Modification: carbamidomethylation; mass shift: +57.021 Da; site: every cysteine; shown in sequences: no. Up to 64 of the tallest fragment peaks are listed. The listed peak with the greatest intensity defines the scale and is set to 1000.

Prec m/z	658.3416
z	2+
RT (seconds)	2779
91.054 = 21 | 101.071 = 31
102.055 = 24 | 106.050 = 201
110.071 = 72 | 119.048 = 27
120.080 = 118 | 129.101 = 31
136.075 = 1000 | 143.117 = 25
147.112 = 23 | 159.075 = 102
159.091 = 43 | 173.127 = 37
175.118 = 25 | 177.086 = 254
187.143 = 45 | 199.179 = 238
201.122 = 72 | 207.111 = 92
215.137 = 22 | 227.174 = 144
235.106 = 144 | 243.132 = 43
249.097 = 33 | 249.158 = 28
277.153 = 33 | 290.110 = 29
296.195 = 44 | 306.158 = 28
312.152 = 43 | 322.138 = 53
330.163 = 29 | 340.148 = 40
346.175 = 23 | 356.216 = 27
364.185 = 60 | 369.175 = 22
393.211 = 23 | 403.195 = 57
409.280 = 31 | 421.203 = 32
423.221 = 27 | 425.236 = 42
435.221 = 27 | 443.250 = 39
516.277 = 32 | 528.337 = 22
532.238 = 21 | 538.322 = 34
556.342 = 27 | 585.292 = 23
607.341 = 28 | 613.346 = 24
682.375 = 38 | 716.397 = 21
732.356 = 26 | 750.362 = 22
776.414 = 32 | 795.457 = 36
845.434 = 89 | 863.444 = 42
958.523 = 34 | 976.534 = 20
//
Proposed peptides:
- LLESLGYSLYAS - 0.99
Modified residues: none
Formula: C61H94N12O20
Precursor error: -1.6 ppm
Source protein: Multifunctional protein CAD (CAD, P27708)
Residues: 1334-1345
Organism: Homo sapiens
Measured neutral mass: 1314.669 Da
Specificity: one end was not made by the enzyme
Stretches of unproven order: L5-G6
Interpreted peaks:
E immonium: 102.055
y1: 106.050
Y immonium: 136.075
y2-H2O: 159.075
int SL-CO: 173.127
y2: 177.086
a2: 199.179
int SL: 201.122
int YA-CO: 207.111
int LE-CO: 215.137
b2: 227.174
int YA: 235.106
int LE: 243.132
int LY-CO: 249.158
int LY: 277.153
int LES-H2O: 312.152
y3-H2O: 322.138
int LES: 330.163
y3: 340.148
int YSL-H2O: 346.175
b3: 356.216
int YSL: 364.185
int SLGY: 421.203
b4-H2O: 425.236
y4-H2O: 435.221
b4: 443.250
b5-H2O: 538.322
b6: 613.346
b7: 776.414
b8-H2O: 845.434
b8: 863.444
b9-H2O: 958.523
b9: 976.534

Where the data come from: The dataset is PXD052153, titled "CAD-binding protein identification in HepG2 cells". Sample: Homo sapiens. Sample conditions: strain: HepG2; material: cell lysate; genotype: stable expression of FLAG-tagged CAD; treatment: pull-down with bait FLAG-CAD; extract: anti-FLAG M2 affinity purification, on-bead tryptic digest. Cleaved with trypsin. Instrument: Q Exactive; fragmentation: HCD.